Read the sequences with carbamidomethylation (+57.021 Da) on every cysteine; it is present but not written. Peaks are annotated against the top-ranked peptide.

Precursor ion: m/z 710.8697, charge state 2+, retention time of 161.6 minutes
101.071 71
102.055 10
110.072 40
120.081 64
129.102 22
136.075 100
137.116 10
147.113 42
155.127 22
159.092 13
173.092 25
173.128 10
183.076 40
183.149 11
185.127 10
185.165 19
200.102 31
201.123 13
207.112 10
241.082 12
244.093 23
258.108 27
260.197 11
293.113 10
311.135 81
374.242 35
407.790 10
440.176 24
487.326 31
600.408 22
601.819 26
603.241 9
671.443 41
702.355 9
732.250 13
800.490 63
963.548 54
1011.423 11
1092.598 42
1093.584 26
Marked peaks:
ion	m/z
y1 +K	147.113
y2 +I	260.197
y3 +N	374.242
y4 +L	487.326
y5 +L	600.408
y6 +A	671.443
y7 +E	800.490
y8 +Y	963.548
y9 +E	1092.598
y1-H2O	129.102
y10-H2O^2	601.819
b2-H2O	183.076
b3-H2O	311.135
b4-H2O	440.176
b5-H2O	603.241
a1	102.055
a2	173.092
prec-NH3^2	702.355
int. AL	185.127
int. AQ	200.102
int. QE	258.108
int. EY	293.113
immonium Q	101.071
immonium Y	136.075
Potential peptides: {"Q(+0.98)AQEYEALLNIK": "60%", "QAQ(+0.98)EYEALLNIK": "35%", "QAQEYEALLNIK isolated at M+1": "5%"}
Neutral mass: 1419.725 Da

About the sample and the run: Sample from Homo sapiens. Conditions of this sample: material: FFPE prostate tissue; method: super-SILAC spike-in, SAX fractionation, Q Exactive. Proteins were proteolysed with trypsin. Fragmentation by HCD.